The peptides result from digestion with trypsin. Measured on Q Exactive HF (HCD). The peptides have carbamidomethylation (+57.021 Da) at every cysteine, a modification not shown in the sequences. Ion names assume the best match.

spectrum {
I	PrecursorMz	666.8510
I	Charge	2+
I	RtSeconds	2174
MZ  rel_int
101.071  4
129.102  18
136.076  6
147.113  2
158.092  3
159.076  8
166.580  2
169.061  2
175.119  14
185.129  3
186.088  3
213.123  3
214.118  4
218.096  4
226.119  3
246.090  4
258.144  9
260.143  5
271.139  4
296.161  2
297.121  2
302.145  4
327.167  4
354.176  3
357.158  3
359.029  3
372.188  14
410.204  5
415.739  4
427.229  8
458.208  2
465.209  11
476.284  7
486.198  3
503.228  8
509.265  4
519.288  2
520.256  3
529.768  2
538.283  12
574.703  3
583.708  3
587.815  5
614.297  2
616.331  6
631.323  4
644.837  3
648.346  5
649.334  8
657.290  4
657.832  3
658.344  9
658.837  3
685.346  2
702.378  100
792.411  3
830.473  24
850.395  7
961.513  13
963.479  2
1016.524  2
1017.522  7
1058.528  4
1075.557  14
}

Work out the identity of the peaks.
175.12 [y(1)]; 476.28 [y(4)]; 702.38 [y(6)]; 830.47 [y(7)]; 415.74 [y(7)^2]; 961.51 [y(8)]; 1075.56 [y(9)]; 538.28 [y(9)^2]; 587.82 [y(10)^2]; 616.33 [y(11)^2]; 159.08 [b(2)]; 258.14 [b(3)]; 372.19 [b(4)]; 503.23 [b(5)]; 631.32 [b(6)]; 158.09 [y(1)-NH3]; 685.35 [y(6)-NH3]; 1058.53 [y(9)-NH3]; 529.77 [y(9)-NH3^2]; 354.18 [b(4)-H2O]; 486.20 [b(5)-NH3]; 614.30 [b(6)-NH3]; 658.34 [parent-NH3^2]; 214.12 [VN internal]; 218.10 [NM-CO internal]; 246.09 [NM internal]; 260.14 [MK internal]; 271.14 [GVN internal]

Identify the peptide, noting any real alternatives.
TGVNMKPETTVR, probability 0.99

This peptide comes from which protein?
4-hydroxy-tetrahydrodipicolinate synthase (dapA, D8DWI3), residues 143 to 154.

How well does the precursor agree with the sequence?
Referenced to the computed m/z of 666.8506, the error is +0.5 ppm.